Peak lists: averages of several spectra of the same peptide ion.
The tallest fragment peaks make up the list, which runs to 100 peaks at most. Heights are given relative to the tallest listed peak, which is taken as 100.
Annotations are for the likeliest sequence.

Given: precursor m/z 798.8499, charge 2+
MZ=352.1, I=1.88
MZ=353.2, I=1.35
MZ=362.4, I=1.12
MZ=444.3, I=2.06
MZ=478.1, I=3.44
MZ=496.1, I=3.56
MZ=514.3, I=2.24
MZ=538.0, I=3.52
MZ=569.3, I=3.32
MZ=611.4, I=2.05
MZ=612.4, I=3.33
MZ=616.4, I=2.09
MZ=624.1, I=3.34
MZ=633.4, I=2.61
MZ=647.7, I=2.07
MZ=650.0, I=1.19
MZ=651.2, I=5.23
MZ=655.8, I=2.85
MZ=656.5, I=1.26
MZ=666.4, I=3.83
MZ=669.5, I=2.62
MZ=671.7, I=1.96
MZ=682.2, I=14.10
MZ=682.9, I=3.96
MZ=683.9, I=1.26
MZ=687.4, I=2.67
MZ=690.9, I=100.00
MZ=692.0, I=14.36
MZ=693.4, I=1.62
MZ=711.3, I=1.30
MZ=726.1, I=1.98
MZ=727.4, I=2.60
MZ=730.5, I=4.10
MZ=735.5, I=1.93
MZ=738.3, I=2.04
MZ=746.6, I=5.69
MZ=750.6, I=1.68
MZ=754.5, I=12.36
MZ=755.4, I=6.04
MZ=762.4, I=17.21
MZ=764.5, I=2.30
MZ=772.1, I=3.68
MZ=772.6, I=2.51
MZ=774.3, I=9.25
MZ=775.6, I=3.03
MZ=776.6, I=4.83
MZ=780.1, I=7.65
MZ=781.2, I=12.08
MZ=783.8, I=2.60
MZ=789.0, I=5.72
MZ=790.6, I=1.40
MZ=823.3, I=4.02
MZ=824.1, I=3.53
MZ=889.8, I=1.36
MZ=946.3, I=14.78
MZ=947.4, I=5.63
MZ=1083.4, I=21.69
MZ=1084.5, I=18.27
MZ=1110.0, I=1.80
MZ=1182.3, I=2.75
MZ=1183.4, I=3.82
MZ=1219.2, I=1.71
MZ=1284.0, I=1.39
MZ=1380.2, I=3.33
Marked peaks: 774.3: y6 | 946.3: y8 +GD | 1083.4: y9 +H | 690.9: y12²⁺ +PTV | 514.3: b5 | 651.2: b6 +H | 823.3: b8 +GD | 496.1: b5-H2O | 947.4: y8 isotope | 1084.5: y9 isotope
Best candidate: SEPTVHGDYSYEGR
Probability correct: 0.99
Formula: C68H97N19O26
Share of listed intensity explained: 47%
Protein match: Succinate dehydrogenase assembly factor 4, mitochondrial (SPBC26H8.16, C6Y4C4)
Stretches of unproven order: S1-E2, P3-V5, G7-D8, Y9-R14

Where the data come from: The sample was sourced from Schizosaccharomyces pombe. Fragmentation method: CID. Low-resolution MS/MS; allow 0.5 m/z on fragment masses.